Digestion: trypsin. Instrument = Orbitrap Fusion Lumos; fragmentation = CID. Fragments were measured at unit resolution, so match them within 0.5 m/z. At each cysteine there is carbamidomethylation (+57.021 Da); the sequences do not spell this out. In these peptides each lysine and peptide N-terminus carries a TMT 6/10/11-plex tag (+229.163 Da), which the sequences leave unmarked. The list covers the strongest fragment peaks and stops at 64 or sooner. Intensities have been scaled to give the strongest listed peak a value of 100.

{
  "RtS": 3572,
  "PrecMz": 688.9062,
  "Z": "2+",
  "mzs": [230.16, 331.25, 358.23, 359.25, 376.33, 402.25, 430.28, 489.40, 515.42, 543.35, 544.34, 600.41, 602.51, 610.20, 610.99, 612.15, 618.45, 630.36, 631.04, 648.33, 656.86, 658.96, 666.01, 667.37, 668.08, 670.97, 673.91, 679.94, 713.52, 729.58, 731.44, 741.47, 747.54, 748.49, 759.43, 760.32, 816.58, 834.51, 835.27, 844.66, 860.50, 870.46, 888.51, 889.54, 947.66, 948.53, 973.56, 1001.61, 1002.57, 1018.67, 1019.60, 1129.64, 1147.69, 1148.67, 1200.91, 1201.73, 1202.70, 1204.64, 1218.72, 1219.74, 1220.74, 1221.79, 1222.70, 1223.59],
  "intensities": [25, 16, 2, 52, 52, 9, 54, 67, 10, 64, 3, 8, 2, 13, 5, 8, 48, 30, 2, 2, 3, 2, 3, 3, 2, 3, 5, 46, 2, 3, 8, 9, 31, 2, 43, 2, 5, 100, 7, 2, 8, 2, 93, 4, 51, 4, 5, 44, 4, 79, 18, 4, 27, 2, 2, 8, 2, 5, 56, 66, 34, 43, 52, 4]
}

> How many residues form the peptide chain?
It has 8 residues.

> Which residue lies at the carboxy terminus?
K, lysine.

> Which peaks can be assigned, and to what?
376.33: y1 +K | 489.40: y2 +I | 618.45: y3 +E | 747.54: y4 +E | 834.51: y5 +S | 947.66: y6 +L | 1018.67: y7 +A | 359.25: b1 +E | 430.28: b2 +A | 543.35: b3 +L | 630.36: b4 +S | 759.43: b5 +E | 888.51: b6 +E | 1001.61: b7 +I | 358.23: y1-H2O | 600.41: y3-H2O | 729.58: y4-H2O | 816.58: y5-H2O | 741.47: b5-H2O | 870.46: b6-H2O | 331.25: a1 | 402.25: a2 | 515.42: a3 | 731.44: a5 | 860.50: a6 | 973.56: a7 | 679.94: prec-H2O 2+ | 544.34: b3 M+1 | 748.49: y4 M+1 | 760.32: b5 M+1 | 889.54: b6 M+1 | 948.53: y6 M+1 | 1002.57: b7 M+1 | 1019.60: y7 M+1

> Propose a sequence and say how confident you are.
EALSEEIK
Estimated probability: 99%

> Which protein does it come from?
Guanylate kinase (GUK1, Q16774), residues 183 to 190.

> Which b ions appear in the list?
b1, b2, b3, b4, b5, b6 and b7.

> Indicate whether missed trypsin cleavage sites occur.
No, none.